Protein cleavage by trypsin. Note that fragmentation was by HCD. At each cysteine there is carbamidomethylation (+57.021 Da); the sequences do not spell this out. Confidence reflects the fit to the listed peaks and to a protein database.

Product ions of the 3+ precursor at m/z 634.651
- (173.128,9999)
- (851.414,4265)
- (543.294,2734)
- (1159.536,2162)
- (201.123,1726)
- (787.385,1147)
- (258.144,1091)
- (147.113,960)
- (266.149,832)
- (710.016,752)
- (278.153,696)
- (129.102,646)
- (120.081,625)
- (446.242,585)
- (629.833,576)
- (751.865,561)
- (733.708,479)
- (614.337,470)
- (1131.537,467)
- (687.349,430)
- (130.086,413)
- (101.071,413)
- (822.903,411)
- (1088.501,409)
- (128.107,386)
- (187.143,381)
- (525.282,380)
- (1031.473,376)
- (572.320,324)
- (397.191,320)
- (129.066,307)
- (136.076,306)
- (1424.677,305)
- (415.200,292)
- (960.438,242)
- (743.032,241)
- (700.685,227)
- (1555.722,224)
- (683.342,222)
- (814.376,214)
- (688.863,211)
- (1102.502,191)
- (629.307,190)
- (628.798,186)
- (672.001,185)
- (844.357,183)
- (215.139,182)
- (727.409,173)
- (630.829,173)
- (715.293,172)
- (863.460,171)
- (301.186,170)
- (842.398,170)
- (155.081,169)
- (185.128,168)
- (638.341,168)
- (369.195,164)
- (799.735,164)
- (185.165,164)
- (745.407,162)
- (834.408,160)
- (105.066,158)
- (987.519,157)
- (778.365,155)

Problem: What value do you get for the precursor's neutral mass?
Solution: Taking the proton mass 1.00728 off the m/z and then multiplying by 3 gives 1900.931 Da.

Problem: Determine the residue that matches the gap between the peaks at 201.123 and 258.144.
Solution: The gap equals 57.021 and corresponds to glycine (G), which has a residue mass of 57.021.

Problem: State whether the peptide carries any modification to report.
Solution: None to report.

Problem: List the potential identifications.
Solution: SIGAAEDDRPYLAPPAMK
Certainty: near certain

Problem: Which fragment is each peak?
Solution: 173.128: a2; 851.414: y16^2+; 543.294: y5; 201.123: b2; 787.385: y14^2+; 258.144: b3; 147.113: y1; 266.149: int APP; 278.153: y2; 129.102: y1-H2O; 446.242: y4; 629.833: y11^2+; 751.865: y13^2+; 614.337: y6; 687.349: y12^2+; 130.086: y1-NH3; 101.071: int GA-CO; 822.903: y15^2+; 572.320: y10^2+; 397.191: int PPAM; 129.066: int GA; 136.076: immonium Y; 727.409: y7; 185.128: int LA

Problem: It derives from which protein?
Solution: SH3 and multiple ankyrin repeat domains protein 1 (SHANK1, Q9Y566), residues 890 to 907.